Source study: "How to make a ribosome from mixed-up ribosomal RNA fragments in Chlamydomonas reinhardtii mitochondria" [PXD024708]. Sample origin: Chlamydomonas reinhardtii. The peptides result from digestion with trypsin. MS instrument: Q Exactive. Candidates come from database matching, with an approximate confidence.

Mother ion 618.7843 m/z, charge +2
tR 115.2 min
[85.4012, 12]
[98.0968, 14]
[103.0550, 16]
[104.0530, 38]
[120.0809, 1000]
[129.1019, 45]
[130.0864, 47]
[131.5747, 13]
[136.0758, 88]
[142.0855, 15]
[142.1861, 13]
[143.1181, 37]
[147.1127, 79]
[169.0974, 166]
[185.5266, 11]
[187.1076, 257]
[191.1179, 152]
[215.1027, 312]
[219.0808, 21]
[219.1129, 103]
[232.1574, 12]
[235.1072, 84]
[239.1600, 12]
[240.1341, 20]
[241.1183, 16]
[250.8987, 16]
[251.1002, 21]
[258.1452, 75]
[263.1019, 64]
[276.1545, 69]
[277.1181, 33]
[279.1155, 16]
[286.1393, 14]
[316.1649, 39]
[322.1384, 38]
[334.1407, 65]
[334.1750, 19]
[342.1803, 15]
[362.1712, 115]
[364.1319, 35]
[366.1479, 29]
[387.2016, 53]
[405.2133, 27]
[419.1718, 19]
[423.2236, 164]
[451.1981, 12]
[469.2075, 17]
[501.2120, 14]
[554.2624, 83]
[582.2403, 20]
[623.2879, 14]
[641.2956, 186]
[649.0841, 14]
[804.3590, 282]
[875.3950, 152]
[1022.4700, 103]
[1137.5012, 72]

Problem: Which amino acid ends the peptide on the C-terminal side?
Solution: Lysine, K.

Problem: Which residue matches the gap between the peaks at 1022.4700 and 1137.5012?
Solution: The difference is 115.0312, which corresponds to aspartate (D), residue mass 115.0269.

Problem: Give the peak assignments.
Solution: {"y_1": 147.1127, "y_2": 276.1545, "y_3": 423.2236, "y_4": 554.2624, "y_5": 641.2956, "y_6": 804.3590, "y_7": 875.3950, "y_8": 1022.4700, "y_9": 1137.5012, "b_2": 215.1027, "b_3": 362.1712, "y_1-H2O": 129.1019, "y_1-NH3": 130.0864, "y_2-H2O": 258.1452, "y_3-H2O": 405.2133, "y_5-H2O": 623.2879, "a_2": 187.1076, "a_3": 334.1750, "FA-CO internal": 191.1179, "SM internal": 219.0808, "FA internal": 219.1129, "AY internal": 235.1072, "YS internal": 251.1002, "DF internal": 263.1019, "FE internal": 277.1181, "MF internal": 279.1155, "AYS internal": 322.1384, "DFA internal": 334.1407, "SMF internal": 366.1479, "FAYS internal": 469.2075, "M immonium": 104.0530, "F immonium": 120.0809, "Y immonium": 136.0758}

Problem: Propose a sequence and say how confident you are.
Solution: VDFAYSMFEK, probability 0.99

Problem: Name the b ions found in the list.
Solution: b2 and b3.

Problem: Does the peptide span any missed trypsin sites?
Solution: No missed cleavages.